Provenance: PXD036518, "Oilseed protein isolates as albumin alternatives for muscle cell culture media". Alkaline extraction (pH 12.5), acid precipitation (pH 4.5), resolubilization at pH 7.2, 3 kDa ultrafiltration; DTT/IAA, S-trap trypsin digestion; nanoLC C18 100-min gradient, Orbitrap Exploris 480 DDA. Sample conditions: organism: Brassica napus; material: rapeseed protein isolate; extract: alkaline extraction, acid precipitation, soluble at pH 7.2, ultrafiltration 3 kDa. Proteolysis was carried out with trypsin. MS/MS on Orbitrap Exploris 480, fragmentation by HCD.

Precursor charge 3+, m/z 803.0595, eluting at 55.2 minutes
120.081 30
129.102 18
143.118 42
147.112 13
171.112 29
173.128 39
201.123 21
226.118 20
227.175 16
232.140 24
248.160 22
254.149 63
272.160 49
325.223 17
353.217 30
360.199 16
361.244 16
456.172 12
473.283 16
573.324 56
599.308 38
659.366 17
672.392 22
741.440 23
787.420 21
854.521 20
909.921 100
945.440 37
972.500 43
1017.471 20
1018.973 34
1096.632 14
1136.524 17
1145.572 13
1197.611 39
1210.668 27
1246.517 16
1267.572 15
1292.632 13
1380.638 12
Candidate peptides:
#1 GLTVFAPNDEAFKDDDVPDLTK, near certain, 99%
PTMs: none | Calculated monoisotopic mass: 2406.1591 Da | Precursor mass error: -1.0 ppm | Backbone bonds with an ion: 14 of 21 | Measured neutral mass: 2406.157 Da | Residues whose order the peaks leave open: G1-L2, P7-A11, P18-D19
Identified fragments: 120.081 F immonium; 129.102 y(1)-H2O; 143.118 a(2); 147.112 y(1); 171.112 b(2); 173.128 TV-CO internal; 201.123 TV internal; 248.160 y(2); 254.149 b(3)-H2O; 272.160 b(3); 353.217 b(4)-H2O; 361.244 y(3); 456.172 PNDE internal; 573.324 y(5); 672.392 y(6); 787.420 y(7); 909.921 y(16)^2+; 945.440 y(17)^2+; 1017.471 y(9); 1018.973 y(18)^2+; 1145.572 y(10); 1292.632 y(11)
Probable co-eluting peptide: NLRPFLLAGNNPQGQQWLQGR (3+), giving 232.140 y(2); 360.199 y(3); 473.283 y(4); 659.366 y(5); 741.440 b(6); 854.521 b(7); 972.500 y(8); 1197.611 y(10); 1210.668 b(11)